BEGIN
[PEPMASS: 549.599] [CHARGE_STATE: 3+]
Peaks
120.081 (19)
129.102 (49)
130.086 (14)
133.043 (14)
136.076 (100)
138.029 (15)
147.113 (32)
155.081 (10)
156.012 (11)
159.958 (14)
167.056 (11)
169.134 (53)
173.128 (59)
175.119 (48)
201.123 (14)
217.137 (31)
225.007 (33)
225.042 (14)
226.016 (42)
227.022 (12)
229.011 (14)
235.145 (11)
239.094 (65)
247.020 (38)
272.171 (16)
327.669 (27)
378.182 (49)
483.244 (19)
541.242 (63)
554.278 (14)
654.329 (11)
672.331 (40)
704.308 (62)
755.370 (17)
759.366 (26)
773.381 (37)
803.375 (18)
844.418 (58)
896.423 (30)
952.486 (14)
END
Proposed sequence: SLRAEDTAVYYC[Carbamidomethyl]AK [confident]
Mods: carbamidomethylation on C12 | Neutral mass: 1645.775 Da | Order not fixed by the main ion series: S1-L2, R3-D6, C12-A13
Labelled peaks:
147.113 y1
378.182 y3
541.242 y4
704.308 y5
803.375 y6
201.123 b2
672.331 b6
773.381 b7
844.418 b8
129.102 y1-H2O
130.086 y1-NH3
755.370 b7-H2O
173.128 a2
133.043 imm. C(cam)
136.076 imm. Y

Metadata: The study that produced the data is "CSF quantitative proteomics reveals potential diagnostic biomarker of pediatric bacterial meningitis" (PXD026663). The sample under study is from Homo sapiens. The sample: material: cerebrospinal fluid. Proteolytic enzyme: trypsin. Acquisition instrument: Q Exactive. Processing: isotope clusters collapsed and converted to charge 1; other peaks left as measured.